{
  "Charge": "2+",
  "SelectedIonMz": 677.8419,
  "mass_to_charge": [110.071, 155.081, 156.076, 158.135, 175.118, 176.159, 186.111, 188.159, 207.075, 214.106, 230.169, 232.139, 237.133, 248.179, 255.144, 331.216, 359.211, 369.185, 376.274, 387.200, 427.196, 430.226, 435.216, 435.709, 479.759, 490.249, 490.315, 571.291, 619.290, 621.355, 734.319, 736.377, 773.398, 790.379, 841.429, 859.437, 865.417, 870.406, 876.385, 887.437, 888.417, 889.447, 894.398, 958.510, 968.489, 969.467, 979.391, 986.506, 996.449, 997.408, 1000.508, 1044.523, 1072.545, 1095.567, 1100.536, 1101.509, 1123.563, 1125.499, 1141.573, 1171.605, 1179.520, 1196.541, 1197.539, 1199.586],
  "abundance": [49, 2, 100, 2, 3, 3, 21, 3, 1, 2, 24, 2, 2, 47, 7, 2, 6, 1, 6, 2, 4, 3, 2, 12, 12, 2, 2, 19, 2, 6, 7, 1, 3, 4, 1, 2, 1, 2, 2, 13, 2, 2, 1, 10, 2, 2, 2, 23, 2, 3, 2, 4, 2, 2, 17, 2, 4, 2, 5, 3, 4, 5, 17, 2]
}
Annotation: tag ion = 230.17, a1 = 331.22, b1 = 359.21, y1 = 376.27, b2 = 490.25, y2 = 490.32, b3 = 619.29, y3 = 621.36, b4 = 734.32, y4 = 736.38, y5 = 865.42, b6 = 979.39, y6 = 996.45
What it could be: {"[TMT6plex]-EMEDMNK[TMT6plex]": "very likely, 90%"}
Molecular formula: C50[13C]8H97N11[15N]2O19S2; Calculated mass: 1353.6674 Da; Mass error: +1.3 ppm; Share of listed intensity explained: 12%; Source protein: Kinesin-like protein (NEMVEDRAFT_v1g94108, A7RUT6); Taxon: Nematostella vectensis; Observed mass: 1353.669 Da

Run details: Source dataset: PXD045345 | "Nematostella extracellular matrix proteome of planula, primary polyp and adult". Source species: Nematostella vectensis. Recorded for this sample: material: decellularized mesoglea (extracellular matrix). Proteolysis was carried out with trypsin. The instrument used was Q Exactive.